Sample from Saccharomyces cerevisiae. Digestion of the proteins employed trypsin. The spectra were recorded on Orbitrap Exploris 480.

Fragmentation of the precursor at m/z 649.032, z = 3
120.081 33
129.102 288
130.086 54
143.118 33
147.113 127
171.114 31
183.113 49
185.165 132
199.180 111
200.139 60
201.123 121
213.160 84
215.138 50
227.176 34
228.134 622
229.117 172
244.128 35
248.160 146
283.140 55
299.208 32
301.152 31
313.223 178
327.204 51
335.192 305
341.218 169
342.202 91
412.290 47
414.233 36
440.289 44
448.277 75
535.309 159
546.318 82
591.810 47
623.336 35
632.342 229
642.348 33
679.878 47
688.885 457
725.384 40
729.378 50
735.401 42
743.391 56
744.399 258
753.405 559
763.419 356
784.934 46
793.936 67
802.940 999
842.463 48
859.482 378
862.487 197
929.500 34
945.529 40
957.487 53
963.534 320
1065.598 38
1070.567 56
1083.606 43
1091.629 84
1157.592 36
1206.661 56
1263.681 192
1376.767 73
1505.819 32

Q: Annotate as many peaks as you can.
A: y1 147.113, y2 248.160, y3 335.192, y4 448.277, y5 535.309, y7 763.419, y8 862.487, y9 963.534, y10 1091.629, y10++ 546.318, y11 1206.661, y12 1263.681, y12++ 632.342, y13 1376.767, y13++ 688.885, y14++ 753.405, y15++ 802.940, y16++ 859.482, b3 228.134, b4 341.218, b5 440.289, b11 1083.606, y1-H2O 129.102, y1-NH3 130.086, y9-H2O 945.529, y12-H2O++ 623.336, y13-H2O++ 679.878, y14-H2O++ 744.399, y15-H2O++ 793.936, b11-H2O 1065.598, a3 200.139, a4 313.223, a5 412.290, internal-GL-CO 143.118, internal-GL 171.114, internal-TV-H2O 183.113, internal-IV-CO 185.165, internal-LI-CO 199.180, internal-TV 201.123, internal-IV 213.160, internal-LI 227.176, internal-VE 229.117, internal-DK 244.128, internal-GDK 301.152, internal-IVE 342.202, internal-LGDK 414.233

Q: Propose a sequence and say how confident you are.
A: GGLIVELGDKTVDLSISTK (0.99)

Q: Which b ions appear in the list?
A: b3, b4, b5 and b11.

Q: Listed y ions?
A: y1, y2, y3, y4, y5, y7, y8, y9, y10, y11, y12, y13, y14, y15 and y16.

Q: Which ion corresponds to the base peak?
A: m/z 802.940 is y15++: the last 15 residues (VELGDKTVDLSISTK), charge 2+.

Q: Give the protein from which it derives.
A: ATP synthase subunit 5, mitochondrial (ATP5, P09457), residues 182 to 200.